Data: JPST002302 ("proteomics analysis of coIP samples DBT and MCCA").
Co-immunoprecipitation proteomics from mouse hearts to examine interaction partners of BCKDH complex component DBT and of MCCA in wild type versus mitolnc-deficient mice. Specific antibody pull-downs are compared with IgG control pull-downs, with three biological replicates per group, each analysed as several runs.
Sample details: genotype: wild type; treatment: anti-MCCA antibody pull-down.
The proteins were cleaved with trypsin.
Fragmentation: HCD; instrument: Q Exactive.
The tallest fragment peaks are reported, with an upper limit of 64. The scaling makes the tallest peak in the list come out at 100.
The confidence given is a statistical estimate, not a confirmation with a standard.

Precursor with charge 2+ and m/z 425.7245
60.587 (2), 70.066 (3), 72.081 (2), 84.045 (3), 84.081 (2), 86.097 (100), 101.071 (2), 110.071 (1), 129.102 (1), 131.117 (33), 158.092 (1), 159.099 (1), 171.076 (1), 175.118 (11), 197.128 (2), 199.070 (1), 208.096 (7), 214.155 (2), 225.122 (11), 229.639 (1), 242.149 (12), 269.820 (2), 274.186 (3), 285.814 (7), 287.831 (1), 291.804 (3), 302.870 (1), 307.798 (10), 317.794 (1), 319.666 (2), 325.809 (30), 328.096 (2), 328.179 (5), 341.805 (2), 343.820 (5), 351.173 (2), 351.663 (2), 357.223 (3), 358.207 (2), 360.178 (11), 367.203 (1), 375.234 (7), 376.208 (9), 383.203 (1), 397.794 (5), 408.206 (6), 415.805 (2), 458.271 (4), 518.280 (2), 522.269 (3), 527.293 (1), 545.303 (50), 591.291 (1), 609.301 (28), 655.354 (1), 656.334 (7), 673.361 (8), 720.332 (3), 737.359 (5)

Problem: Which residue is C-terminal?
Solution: Residue: arginine (R).

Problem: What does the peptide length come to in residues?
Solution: Residues: 7.

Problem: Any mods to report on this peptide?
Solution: Affirmative: oxidation on M4.

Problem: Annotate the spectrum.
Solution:
imm(V) 72.081
imm(Q-17) 84.045
imm(L/I) 86.097
imm(Q) 101.071
y1-17 158.092
y1 175.118
a2 214.155
b2-17 225.122
b2 242.149
y2 274.186
y3-18 357.223
y3-17 358.207
y6-18^2 360.178
y3 375.234
y4-64 458.271
y4 522.269
y5-64 545.303
y5-18 591.291
y5 609.301
y6-64 673.361
y6-17 720.332
y6 737.359

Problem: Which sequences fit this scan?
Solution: LQSM(+15.99)TVR
Probability correct: 99%

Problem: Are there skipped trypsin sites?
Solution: Count: 0.

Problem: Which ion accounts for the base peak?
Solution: m/z 86.097 corresponds to imm(L/I), i.e. the immonium ion of leucine or isoleucine.

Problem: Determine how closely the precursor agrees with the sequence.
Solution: -4.0 ppm, based on a calculated m/z of 425.7262.